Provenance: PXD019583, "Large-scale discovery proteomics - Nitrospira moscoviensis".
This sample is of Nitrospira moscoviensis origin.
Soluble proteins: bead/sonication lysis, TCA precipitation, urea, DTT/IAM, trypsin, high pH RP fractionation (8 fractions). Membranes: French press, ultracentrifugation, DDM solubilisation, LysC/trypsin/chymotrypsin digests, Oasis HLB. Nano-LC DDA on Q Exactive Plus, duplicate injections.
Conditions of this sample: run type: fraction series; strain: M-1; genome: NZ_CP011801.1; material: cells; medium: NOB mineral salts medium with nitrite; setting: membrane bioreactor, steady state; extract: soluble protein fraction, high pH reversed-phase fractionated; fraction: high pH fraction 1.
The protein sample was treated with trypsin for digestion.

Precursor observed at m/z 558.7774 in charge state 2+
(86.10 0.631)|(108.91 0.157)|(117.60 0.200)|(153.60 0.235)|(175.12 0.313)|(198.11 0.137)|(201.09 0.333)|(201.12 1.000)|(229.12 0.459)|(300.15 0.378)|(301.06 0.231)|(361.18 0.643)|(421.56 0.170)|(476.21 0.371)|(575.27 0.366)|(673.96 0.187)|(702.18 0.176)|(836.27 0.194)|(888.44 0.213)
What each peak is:
- y1, 175.12
- y3, 361.18
- y4, 476.21
- y5, 575.27
- y8, 888.44
- b2, 229.12
- b3, 300.15
- a2, 201.12
- int. AE, 201.09
- imm. L/I, 86.10
Candidates:
1. DLAEIVN[Deamidated]ADR | firm
Chemical formula: C46H77N13O19; Bonds covered: 6 of 9; Protein match: OmpA-like domain-containing protein (NITMOv2_2507, A0A0K2GD97); Residues whose order the peaks leave open: D1-L2, E4-I5, A8-D9